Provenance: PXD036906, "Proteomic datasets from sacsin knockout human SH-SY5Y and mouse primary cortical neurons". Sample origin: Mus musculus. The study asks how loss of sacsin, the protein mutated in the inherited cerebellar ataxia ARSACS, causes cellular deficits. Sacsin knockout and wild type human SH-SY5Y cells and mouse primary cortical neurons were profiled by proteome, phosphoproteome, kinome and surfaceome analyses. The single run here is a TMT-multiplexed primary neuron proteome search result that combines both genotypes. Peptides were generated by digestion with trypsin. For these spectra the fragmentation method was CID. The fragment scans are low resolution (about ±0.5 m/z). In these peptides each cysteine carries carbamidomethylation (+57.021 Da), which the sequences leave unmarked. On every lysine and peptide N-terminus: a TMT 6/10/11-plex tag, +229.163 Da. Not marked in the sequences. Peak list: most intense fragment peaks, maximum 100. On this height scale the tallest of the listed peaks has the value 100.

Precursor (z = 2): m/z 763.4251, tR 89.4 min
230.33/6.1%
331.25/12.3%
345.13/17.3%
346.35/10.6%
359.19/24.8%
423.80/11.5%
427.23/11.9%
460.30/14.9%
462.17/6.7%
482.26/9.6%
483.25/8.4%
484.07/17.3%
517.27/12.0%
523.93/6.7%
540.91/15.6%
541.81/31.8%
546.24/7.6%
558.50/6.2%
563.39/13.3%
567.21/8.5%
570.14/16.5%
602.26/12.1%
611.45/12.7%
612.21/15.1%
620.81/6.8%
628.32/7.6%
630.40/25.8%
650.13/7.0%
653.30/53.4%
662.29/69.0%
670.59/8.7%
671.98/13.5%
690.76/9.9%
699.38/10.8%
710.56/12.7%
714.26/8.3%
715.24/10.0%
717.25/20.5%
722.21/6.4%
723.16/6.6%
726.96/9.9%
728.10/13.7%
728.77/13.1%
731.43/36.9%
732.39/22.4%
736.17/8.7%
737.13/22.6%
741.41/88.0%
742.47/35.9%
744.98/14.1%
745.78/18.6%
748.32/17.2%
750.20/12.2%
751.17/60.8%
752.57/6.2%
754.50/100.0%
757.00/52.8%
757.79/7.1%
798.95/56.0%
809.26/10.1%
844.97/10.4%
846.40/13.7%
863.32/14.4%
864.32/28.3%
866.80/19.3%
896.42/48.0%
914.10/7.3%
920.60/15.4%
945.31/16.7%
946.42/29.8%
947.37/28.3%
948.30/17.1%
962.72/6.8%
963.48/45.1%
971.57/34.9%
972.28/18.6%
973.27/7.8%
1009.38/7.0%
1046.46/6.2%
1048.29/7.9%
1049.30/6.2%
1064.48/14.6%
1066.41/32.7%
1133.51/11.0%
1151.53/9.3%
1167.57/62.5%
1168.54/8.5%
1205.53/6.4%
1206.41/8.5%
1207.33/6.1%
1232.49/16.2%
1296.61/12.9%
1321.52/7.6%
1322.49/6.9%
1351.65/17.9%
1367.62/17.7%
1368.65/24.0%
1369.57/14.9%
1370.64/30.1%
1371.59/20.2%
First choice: ETGISFVTSVTR (0.99)
Modified residues: only the fixed ones
Chemical formula: C64[13C]4H113N16[15N]O22
Precursor mass error: +0.4 ppm
Share of listed intensity explained: 35%
Protein match: Dedicator of cytokinesis protein 3 (Dock3, Q8CIQ7)
Location: 1181-1192
Observed mass: 1524.836 Da
Labelled peaks:
- parent-H2O++, 754.50
- y6+, 662.29
- y11+, 1167.57
- y8+, 896.42
- b7+, 963.48
- y10+, 1066.41
- b6+, 864.32
- b4+, 630.40
- b1+, 359.19
- b5+, 717.25
- b11+, 1351.65
- b4-H2O+, 612.21
- b2+, 460.30
- b8+, 1064.48
- b6-H2O+, 846.40
- y5+, 563.39
- a1+, 331.25
- a4+, 602.26
- b3+, 517.27
- b9-H2O+, 1133.51
- b5-H2O+, 699.38
- y7+, 809.26
- b9+, 1151.53
- y11+ isotope, 1168.54
- y5-NH3+, 546.24
- y9+, 1009.38
- y4+, 462.17
- b8-H2O+, 1046.46